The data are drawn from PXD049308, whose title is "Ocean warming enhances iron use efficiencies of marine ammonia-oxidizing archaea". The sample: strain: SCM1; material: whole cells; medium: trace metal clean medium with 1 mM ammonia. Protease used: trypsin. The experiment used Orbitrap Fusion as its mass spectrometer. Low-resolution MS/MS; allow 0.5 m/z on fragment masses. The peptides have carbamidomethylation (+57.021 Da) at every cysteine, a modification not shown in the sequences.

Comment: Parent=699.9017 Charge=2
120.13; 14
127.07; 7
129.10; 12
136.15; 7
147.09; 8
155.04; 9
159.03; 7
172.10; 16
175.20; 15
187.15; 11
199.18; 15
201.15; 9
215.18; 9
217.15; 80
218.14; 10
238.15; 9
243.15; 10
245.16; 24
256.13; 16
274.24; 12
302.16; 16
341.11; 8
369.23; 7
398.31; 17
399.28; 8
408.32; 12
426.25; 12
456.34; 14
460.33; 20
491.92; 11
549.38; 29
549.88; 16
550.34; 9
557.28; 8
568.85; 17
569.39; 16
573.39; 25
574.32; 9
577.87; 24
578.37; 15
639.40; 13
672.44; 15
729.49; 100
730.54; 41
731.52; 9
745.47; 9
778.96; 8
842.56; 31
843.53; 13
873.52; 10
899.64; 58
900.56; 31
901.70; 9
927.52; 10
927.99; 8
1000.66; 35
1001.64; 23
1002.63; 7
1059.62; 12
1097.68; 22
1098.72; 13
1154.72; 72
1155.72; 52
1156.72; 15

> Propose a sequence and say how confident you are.
MLGPTGIGVLWVR
Reliability: almost certain, 99%
Not ruled out: none

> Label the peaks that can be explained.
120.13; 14 ?
127.07; 7 ?
129.10; 12 ?
136.15; 7 ?
147.09; 8 ?
155.04; 9 ?
159.03; 7 Imm-W
172.10; 16 ?
175.20; 15 y1
187.15; 11 ?
199.18; 15 ?
201.15; 9 ?
215.18; 9 ?
217.15; 80 a2
218.14; 10 ?
238.15; 9 ?
243.15; 10 ?
245.16; 24 b2
256.13; 16 y2-H2O
274.24; 12 y2 or a3
302.16; 16 b3
341.11; 8 ?
369.23; 7 ?
398.31; 17 ?
399.28; 8 b4
408.32; 12 ?
426.25; 12 ?
456.34; 14 ?
460.33; 20 y3
491.92; 11 ?
549.38; 29 y10(2+)
549.88; 16 ?
550.34; 9 ?
557.28; 8 b6
568.85; 17 ?
569.39; 16 ?
573.39; 25 y4
574.32; 9 y4 isotope
577.87; 24 y11(2+)
578.37; 15 ?
639.40; 13 ?
672.44; 15 y5
729.49; 100 y6
730.54; 41 y6 isotope
731.52; 9 ?
745.47; 9 ?
778.96; 8 ?
842.56; 31 y7
843.53; 13 y7 isotope
873.52; 10 ?
899.64; 58 y8
900.56; 31 y8 isotope
901.70; 9 ?
927.52; 10 ?
927.99; 8 ?
1000.66; 35 y9
1001.64; 23 y9 isotope
1002.63; 7 ?
1059.62; 12 ?
1097.68; 22 y10
1098.72; 13 y10 isotope
1154.72; 72 y11
1155.72; 52 y11 isotope
1156.72; 15 ?

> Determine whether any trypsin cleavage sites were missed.
None.

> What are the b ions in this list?
b2, b3, b4 and b6.

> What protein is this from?
Cysteine desulfurase (Nmar_0497, A9A1A7), residues 232 to 244.

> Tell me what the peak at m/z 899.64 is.
m/z 899.64 = y8; the last 8 residues (GIGVLWVR), charge 1+.